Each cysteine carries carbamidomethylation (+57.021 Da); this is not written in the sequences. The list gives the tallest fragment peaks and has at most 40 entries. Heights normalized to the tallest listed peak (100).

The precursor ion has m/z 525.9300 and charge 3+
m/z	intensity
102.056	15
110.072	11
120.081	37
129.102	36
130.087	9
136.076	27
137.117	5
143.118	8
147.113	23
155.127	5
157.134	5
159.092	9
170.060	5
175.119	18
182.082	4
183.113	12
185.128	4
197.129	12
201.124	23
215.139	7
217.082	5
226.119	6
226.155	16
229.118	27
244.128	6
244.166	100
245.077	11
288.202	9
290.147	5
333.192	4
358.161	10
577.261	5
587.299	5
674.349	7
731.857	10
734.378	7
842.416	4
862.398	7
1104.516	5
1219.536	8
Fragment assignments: {"y1": 147.113, "y2": 244.166, "y5": 587.299, "y6": 734.378, "y11^2": 674.349, "y12^2": 731.857, "b2": 229.118, "b3": 358.161, "y1-H2O": 129.102, "y1-NH3": 130.087, "y2-H2O": 226.155, "a2": 201.124, "int. DE-CO": 217.082, "int. N(deam)K": 244.128, "int. DE": 245.077, "immonium E": 102.056, "immonium F": 120.081}
Sequences that fit:
* LDEIN(deam)KQFLDDPK: 60%
* LDEINKQ(deam)FLDDPK: 30%
Source protein: Allograft inflammatory factor 1 (AIF1, P55008) | Precursor neutral mass: 1574.768 Da

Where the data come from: The sample was prepared from Homo sapiens. The sample: material: prostate tissue, formalin-fixed paraffin-embedded; method: Super-SILAC spike-in standard, SAX fractionation, Q Exactive; extract: whole cell protein extract, FASP digest. Protease: trypsin. Precursor fragmentation: HCD.